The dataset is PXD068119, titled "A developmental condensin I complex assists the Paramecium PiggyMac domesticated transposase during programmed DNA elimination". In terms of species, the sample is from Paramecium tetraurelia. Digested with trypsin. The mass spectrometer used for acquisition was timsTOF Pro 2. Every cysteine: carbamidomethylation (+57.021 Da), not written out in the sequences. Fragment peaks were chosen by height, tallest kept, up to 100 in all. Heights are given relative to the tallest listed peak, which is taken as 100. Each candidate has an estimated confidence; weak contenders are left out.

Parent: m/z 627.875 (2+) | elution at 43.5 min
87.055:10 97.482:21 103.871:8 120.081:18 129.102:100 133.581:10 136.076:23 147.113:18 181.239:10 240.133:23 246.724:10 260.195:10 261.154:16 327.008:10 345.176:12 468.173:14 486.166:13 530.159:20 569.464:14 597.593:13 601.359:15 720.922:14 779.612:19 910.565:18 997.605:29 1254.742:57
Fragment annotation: y1+ (147.113), y2+ (261.154), y5+ (601.359), y8+ (910.565), y9+ (997.605), b3+ (345.176), y1-H2O+ (129.102), b2-H2O+ (240.133), parent+ (1254.742), immonium N (87.055)
Leading candidate: KESPLVNLLNK, probability 0.99
Formula: C56H99N15O17
Calculated monoisotopic mass: 1253.7343 Da
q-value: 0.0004
Protein: PiggyBac transposable element-derived protein domain-containing protein (GSPATT00016627001, A0DFJ7)
Residues: 795-805
Organism: Paramecium tetraurelia
Precursor neutral mass: 1253.735 Da
Stretches of unproven order: K1-E2, P4-V6, N7-L9